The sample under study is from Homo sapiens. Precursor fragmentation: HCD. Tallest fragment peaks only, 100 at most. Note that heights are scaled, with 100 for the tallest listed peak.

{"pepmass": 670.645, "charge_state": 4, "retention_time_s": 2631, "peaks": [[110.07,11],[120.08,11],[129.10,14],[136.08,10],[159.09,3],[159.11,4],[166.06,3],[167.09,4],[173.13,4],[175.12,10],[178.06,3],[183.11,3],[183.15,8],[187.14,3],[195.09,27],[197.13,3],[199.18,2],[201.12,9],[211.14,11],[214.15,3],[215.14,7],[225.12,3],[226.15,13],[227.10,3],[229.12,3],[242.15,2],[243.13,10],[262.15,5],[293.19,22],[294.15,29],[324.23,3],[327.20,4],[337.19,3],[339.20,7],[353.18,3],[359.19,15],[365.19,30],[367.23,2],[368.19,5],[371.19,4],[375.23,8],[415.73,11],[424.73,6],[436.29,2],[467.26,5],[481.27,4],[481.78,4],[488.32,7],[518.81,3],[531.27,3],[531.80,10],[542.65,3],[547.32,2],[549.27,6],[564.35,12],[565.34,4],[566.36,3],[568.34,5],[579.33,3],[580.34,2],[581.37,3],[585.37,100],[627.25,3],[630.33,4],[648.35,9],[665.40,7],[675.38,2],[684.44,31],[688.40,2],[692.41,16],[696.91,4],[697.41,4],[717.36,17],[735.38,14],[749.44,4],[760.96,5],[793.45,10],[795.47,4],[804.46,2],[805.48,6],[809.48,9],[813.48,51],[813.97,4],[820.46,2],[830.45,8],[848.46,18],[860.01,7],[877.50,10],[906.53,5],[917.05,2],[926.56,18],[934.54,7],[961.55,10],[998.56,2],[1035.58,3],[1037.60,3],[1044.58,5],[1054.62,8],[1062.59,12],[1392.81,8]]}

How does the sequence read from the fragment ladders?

Precursor: m/z 670.645; charge: 4+; neutral mass: 2678.551 Da.

y-ion series, C-terminus onward, starting at 19.018 (water plus a proton):
y1 175.12: +156.10 = R
y2 262.15: +87.03 = S
y3 375.23: +113.08 = L/I
y4 488.32: +113.09 = L/I
y5 585.37: +97.05 = P
y6 684.44: +99.07 = V
y7 813.48: +129.04 = E
y8 926.56: +113.08 = L/I
y9 1054.62: +128.06 = Q
y? 1392.81: +338.19 = unidentified residues
From the end of the y ladder to the whole peptide (MH+): 1286.75 = unidentified residues

We read the b series from the N-terminus, starting from a proton (1.007):
b2 195.09: +194.08 = a gap that could be G + H
b3 294.15: +99.06 = V
b4 365.19: +71.04 = A
b6 549.27: +184.08 = a gap that could be P + S
b7 648.35: +99.08 = V
b8 735.38: +87.03 = S
b9 848.46: +113.08 = L/I
b10 961.55: +113.09 = L/I
b11 1062.59: +101.04 = T

Given the precursor mass, the b ion at 1062.59 and the y ion at 1392.81 break bonds that are 225.17 apart: a gap that could be K + P

These steps get as far as [194.08 Da]VA[184.08 Da]VSLLT[225.17 Da][338.19 Da]QLEVPLLSR, leaving the gaps open. Mass does not tell L from I, so L stands for either.

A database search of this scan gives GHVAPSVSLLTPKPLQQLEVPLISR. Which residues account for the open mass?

Gap 194.08 -> GH (194.080)
Gap 184.08 -> PS (184.085)
Gap 225.17 -> PK (225.148)
Gap 338.19 -> PLQ (338.195)
Its calculated mass is 2678.548 Da, and the precursor gives 2678.551.

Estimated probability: 99%
Annotation: 585.37 [y5] | 813.48 [y7] | 684.44 [y6] | 365.19 [b4] | 294.15 [b3] | 195.09 [b2] | 293.19 [y5^2] | 848.46 [b9] | 926.56 [y8] | 717.36 [b8-H2O] | 692.41 [int. PKPLQQ] | 359.19 [b8-H2O^2] | 735.38 [b8] | 226.15 [int. PK] | 1062.59 [b11] | 564.35 [int. PKPLQ] | 415.73 [b9-H2O^2] | 211.14 [int. PL] | 110.07 [immonium H] | 531.80 [b11^2] | 175.12 [y1] | 877.50 [b17^2] | 961.55 [b10] | 243.13 [int. LE] | 648.35 [b7] | 809.48 [y14^2] | 201.12 [int. SL] | 375.23 [y3] | 1054.62 [y9] | 1392.81 [y12] | 183.15 [int. PL-CO] | 830.45 [b9-H2O] | 215.14 [int. LT] | 860.01 [y15^2] | 488.32 [y4] | 339.20 [int. PLQ] | 549.27 [b6] | 424.73 [b9^2] | 368.19 [b8^2] | 262.15 [y2] | 467.26 [int. PLQQ] | 1044.58 [b11-H2O] | 568.34 [y5-NH3] | 760.96 [y13^2] | 173.13 [int. SL-CO] | 630.33 [b7-H2O] | 481.78 [b10^2 13C] | 327.20 [int. TPK] | 749.44 [b15^2] | 167.09 [a2] | 371.19 [int. QLE] | 481.27 [b10^2] | 697.41 [y12^2 13C] | 696.91 [y12^2] | 795.47 [y7-H2O] | 531.27 [b6-H2O] | 518.81 [y9-H2O^2] | 324.23 [int. PLI] | 542.65 [b16^3] | 197.13 [int. VP] | 225.12 [int. LE-H2O] | 214.15 [int. LQ-CO] | 353.18 [int. QLE-H2O] | 1037.60 [y9-NH3] | 187.14 [int. LT-CO] | 229.12 [int. EV] | 183.11 [int. SL-H2O] | 820.46 [a9] | 998.56 [b19^2] | 242.15 [int. LQ] | 804.46 [b16-H2O^2] | 580.34 [int. PLQQL] | 688.40 [y12-NH3^2] | 436.29 [int. PKPL]